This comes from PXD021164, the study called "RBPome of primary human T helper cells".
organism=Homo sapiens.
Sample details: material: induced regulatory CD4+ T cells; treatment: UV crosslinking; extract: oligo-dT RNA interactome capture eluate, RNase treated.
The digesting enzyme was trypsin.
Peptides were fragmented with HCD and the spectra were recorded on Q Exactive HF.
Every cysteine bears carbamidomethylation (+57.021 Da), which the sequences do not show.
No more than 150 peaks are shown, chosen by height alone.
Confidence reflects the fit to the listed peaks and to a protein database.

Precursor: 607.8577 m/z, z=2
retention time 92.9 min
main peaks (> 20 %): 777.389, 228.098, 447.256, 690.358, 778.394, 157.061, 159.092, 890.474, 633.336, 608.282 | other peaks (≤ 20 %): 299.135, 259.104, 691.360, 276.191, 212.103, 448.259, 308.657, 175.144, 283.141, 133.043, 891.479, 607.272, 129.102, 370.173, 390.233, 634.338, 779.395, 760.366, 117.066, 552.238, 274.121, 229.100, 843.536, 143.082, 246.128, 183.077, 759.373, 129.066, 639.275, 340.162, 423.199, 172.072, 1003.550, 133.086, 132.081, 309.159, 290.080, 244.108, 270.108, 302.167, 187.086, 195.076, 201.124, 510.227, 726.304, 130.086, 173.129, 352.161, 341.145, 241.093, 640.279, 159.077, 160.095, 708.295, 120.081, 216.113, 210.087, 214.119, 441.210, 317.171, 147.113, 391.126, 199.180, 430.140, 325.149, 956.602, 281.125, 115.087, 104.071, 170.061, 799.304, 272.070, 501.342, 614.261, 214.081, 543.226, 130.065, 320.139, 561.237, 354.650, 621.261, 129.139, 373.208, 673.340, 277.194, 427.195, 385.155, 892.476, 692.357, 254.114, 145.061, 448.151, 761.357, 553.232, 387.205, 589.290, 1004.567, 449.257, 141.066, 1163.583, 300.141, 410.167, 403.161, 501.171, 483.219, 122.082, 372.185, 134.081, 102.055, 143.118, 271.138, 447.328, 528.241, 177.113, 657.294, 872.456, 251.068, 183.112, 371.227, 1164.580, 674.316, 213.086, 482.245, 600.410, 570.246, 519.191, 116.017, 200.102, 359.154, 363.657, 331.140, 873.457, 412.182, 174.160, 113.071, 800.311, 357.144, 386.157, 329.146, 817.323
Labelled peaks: nothing assigned
Leading candidate: no peptide assigned
Precursor neutral mass: 1213.701 Da